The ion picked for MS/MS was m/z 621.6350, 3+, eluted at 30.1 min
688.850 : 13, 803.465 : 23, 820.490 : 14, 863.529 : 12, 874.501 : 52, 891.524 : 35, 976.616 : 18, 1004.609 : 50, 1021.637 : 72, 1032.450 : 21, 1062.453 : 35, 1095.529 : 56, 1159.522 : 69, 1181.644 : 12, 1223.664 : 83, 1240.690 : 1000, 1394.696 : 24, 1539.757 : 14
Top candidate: KERHVSIQEAESYAES (possible)
Observed mass: 1861.883 Da
Peak assignments:
| m/z | ion |
|---|---|
| 688.850 | b12-H2O^2 |
| 1394.696 | b12 |
| 1539.757 | b13-H2O |

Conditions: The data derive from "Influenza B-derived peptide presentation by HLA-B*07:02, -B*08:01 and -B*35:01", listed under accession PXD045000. Derived from Homo sapiens. Was there a digestion step? No, the peptides were measured without protease treatment. These spectra were measured on Q Exactive.